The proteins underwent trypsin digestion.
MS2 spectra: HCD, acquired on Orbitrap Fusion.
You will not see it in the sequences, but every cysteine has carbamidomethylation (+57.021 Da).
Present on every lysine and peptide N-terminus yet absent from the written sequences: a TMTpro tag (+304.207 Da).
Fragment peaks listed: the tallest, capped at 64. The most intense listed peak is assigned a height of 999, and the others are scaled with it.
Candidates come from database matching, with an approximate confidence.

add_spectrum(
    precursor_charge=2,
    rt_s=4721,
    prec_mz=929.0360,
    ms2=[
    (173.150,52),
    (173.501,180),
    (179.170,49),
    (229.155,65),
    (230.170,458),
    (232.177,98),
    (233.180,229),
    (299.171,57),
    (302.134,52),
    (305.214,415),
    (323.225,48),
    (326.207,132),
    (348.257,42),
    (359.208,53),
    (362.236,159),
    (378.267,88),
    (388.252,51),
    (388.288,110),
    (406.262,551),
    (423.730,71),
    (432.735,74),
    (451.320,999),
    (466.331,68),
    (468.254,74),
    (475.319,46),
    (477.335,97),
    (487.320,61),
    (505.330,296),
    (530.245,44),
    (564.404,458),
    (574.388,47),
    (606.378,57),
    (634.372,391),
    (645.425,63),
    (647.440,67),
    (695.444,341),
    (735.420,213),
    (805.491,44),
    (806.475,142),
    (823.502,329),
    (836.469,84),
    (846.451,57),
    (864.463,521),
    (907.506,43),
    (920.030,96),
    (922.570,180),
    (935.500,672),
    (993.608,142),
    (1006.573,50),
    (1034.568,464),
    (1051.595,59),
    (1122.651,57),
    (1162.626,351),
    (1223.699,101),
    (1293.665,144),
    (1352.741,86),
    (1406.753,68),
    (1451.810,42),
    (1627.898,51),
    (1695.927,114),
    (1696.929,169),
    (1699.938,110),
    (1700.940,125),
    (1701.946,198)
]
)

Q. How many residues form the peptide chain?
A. It contains 11 residues.

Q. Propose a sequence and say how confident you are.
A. TVETEAVQMLK
Est. probability: 0.99

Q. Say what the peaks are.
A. {"299.171": "internal AVQ", "302.134": "internal TEA", "305.214": "cleaved tag", "378.267": "a1+", "406.262": "b1+", "451.320": "y1+", "477.335": "a2+", "487.320": "b2-H2O+", "505.330": "b2+", "564.404": "y2+", "606.378": "a3+", "634.372": "b3+", "695.444": "y3+", "735.420": "b4+", "805.491": "y4-H2O+", "806.475": "y4-NH3+", "823.502": "y4+", "836.469": "a5+", "846.451": "b5-H2O+", "864.463": "b5+", "907.506": "a6+", "920.030": "prec-H2O++", "922.570": "y5+", "935.500": "b6+", "993.608": "y6+", "1006.573": "a7+", "1034.568": "b7+", "1122.651": "y7+", "1162.626": "b8+", "1223.699": "y8+", "1293.665": "b9+", "1352.741": "y9+", "1406.753": "b10+", "1451.810": "y10+"}